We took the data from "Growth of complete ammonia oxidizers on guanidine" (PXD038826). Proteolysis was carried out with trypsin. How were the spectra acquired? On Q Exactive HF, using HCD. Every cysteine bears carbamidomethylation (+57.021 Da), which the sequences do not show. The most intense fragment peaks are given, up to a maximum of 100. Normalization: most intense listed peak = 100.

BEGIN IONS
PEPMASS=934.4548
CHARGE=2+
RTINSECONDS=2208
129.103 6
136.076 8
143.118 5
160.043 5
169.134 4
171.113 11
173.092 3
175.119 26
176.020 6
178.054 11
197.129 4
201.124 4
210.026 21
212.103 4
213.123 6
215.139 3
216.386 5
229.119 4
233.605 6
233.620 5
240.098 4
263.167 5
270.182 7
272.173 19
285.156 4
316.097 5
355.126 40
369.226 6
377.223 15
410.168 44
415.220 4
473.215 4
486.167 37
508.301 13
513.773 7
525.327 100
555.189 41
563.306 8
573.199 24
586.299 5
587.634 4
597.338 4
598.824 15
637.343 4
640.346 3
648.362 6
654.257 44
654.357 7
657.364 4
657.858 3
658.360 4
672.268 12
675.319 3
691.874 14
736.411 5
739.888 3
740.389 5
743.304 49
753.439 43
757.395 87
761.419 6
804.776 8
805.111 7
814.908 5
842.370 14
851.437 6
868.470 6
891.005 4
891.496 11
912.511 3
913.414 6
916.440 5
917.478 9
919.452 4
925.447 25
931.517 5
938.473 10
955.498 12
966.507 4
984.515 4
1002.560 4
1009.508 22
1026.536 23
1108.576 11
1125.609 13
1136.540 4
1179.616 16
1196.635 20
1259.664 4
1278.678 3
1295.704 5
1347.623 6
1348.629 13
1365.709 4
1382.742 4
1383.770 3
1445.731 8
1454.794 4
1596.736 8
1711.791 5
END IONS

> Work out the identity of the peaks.
y1+ +R 175.119, y2+ +P 272.173, y4+ +PR 525.327, y6+ +VE 753.439, y7+ +D 868.470, y8+ +S 955.498, y9+ +A 1026.536, y9++ 513.773, y10+ +V 1125.609, y10++ 563.306, y11+ +A 1196.635, y11++ 598.824, y12+ +V 1295.704, y12++ 648.362, y13+ +S 1382.742, y13++ 691.874, y14++ +M 757.395, y15++ +D 814.908, b2+ +[Gln->pyro-Glu]-QQ 240.098, b3+ +D 355.126, b4+ +M 486.167, b5+ +S 573.199, b6+ +V 672.268, b7+ +A 743.304, b8+ +V 842.370, b9+ +A 913.414, b15+ 1596.736, y4-NH3+ 508.301, y5-NH3+ 637.343, y6-NH3+ 736.411, y7-NH3+ 851.437, y8-NH3+ 938.473, y9-NH3+ 1009.508, y10-NH3+ 1108.576, y11-NH3+ 1179.616, y12-NH3+ 1278.678, y13-NH3+ 1365.709, b5-H2O+ 555.189, b6-H2O+ 654.257, a2+ 212.103, precursor-H2O++ 925.447, internal VA-CO 143.118, internal VA 171.113, internal VE-CO 201.124, internal VE 229.119, internal VAV 270.182

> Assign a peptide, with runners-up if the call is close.
[Gln->pyro-Glu]-QQDMSVAVASDVEPRPR
Certainty: secure

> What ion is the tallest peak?
Identity of m/z 525.327: y4+ - the last 4 residues (PRPR), charge 1+.

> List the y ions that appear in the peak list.
y1, y2, y4, y6, y7, y8, y9, y10, y11, y12, y13, y14 and y15.

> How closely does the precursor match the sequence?
The m/z should be 934.4520 in theory, so the error is +3.0 ppm.